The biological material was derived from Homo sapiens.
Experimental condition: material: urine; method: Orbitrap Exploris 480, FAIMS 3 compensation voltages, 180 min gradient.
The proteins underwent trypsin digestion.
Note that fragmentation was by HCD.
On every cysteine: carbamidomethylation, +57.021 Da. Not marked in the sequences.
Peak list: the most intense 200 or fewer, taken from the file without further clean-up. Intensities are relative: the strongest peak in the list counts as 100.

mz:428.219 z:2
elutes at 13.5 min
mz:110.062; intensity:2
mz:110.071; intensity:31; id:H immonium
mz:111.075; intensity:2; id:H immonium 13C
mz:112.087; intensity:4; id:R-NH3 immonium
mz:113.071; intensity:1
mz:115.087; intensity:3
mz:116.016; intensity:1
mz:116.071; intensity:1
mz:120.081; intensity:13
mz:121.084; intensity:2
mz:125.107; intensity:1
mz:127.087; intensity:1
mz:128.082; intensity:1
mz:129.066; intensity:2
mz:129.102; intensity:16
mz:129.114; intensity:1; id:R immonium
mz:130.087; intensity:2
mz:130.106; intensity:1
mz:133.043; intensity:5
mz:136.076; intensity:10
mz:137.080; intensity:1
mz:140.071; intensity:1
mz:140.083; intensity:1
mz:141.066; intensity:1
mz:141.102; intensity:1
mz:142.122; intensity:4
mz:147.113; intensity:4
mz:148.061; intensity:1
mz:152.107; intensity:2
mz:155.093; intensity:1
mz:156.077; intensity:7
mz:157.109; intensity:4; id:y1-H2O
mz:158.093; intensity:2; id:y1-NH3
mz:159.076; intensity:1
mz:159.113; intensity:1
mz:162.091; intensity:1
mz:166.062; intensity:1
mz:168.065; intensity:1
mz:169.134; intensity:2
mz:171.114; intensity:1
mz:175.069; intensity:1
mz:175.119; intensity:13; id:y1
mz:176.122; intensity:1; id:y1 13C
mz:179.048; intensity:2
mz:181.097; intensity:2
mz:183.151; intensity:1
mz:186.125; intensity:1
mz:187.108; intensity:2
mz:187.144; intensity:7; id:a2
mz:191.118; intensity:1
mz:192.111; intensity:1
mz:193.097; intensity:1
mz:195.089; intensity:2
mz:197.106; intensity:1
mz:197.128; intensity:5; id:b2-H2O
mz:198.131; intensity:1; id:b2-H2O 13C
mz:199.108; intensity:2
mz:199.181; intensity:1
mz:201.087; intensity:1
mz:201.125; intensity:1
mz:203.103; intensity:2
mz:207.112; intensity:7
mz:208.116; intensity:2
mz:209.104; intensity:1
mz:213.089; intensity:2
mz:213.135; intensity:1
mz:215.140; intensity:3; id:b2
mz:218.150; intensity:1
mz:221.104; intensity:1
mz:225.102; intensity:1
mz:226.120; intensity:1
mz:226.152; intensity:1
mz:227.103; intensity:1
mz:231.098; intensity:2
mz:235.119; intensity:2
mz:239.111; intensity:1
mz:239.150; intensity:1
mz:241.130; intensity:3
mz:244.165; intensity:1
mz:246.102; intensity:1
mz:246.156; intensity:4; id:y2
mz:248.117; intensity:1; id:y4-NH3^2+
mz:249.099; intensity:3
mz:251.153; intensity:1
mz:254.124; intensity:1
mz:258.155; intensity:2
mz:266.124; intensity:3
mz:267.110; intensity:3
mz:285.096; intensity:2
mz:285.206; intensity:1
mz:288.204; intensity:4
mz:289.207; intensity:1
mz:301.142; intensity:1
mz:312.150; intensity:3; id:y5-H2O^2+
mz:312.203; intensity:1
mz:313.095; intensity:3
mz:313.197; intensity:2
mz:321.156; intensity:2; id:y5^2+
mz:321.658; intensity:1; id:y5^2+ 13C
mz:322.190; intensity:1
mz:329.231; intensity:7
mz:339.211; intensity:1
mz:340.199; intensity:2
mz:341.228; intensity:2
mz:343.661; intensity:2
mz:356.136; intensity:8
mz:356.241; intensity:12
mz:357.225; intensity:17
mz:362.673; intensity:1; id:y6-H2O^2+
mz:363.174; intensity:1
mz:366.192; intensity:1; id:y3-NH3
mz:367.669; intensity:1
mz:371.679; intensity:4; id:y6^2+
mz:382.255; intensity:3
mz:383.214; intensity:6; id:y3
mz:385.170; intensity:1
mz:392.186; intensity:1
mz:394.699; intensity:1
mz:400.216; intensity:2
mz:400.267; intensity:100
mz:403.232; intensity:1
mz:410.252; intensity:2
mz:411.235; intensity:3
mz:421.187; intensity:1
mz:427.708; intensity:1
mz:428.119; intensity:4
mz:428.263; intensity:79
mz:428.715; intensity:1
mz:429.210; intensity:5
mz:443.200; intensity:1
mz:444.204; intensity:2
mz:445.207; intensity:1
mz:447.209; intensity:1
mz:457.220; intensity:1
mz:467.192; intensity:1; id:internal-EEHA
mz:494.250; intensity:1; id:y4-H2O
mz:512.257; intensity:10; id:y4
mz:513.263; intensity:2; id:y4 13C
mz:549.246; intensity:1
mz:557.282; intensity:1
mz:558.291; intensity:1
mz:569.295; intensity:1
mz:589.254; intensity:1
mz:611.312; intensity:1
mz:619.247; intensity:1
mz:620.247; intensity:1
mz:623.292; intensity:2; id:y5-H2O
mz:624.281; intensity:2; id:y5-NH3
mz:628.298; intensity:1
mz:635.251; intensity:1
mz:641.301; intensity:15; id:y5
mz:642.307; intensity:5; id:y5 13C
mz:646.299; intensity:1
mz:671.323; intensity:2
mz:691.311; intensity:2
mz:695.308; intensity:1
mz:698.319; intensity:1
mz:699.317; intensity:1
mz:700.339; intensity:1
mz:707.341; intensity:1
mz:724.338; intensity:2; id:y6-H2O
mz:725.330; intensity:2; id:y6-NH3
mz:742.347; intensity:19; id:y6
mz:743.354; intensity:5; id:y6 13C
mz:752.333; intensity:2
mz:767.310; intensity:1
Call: LTEEHAR
Est. probability: 99%
Modified residues: none; Elemental formula: C35H58N12O13; Cleavages seen: 6 of 6; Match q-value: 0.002; Protein's organism: Homo sapiens; Neutral mass: 854.423 Da; Termini: one end was not made by the enzyme